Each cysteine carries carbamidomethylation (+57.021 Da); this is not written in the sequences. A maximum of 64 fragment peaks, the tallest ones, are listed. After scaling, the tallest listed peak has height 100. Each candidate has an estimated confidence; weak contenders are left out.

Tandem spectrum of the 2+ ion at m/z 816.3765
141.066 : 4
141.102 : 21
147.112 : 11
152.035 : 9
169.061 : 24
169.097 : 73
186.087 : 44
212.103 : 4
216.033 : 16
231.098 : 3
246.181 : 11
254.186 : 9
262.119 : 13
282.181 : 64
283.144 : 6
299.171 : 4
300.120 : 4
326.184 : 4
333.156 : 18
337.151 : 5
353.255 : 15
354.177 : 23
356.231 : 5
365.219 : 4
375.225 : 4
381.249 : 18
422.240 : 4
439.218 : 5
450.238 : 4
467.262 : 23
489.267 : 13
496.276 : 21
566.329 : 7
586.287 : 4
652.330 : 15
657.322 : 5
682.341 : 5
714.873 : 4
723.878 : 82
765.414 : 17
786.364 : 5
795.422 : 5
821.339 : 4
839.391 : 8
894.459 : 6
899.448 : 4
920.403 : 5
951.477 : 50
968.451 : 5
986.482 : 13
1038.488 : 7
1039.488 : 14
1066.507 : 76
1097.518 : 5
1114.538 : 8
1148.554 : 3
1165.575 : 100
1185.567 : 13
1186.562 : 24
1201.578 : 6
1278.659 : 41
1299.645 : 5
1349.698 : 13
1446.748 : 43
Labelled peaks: {"147.112": "y1", "300.120": "b3-H2O", "439.218": "y3", "586.287": "y4", "657.322": "y5", "786.364": "y6", "899.448": "y7", "986.482": "y8", "1097.518": "y9-NH3", "1114.538": "y9", "1185.567": "y10"}
Peptide matches:
1. ESTEAQSLEAFYEK: 0.90
Mods: none; Molecular formula: C71H106N16O28; Precursor mass error: +1.3 ppm; Share of listed intensity explained: 7%; From protein: Melanoma inhibitory activity protein 2 (MIA2, A0A3Q1MUH0); Measured neutral mass: 1630.738 Da; Order not shown by the fragments: E1-E4, Y12-E13
Looks chimeric with: GQPAIVDGELYNEVK (2+, m/z 816.42): b2 186.087, y2 246.181, b4 354.177, y3 375.225, b5 467.262, y4 489.267, b6 566.329, y5 652.330, y6 765.414, y7 894.459, y8 951.477, y9 1066.507, y10 1165.575, y11 1278.659, y12 1349.698, y13 1446.748

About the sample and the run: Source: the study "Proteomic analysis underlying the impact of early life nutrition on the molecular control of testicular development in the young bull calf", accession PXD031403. Sample: Bos taurus. Recorded for this sample: material: testes parenchyma. Digestion: trypsin. Note that the data were acquired on Q Exactive with HCD fragmentation.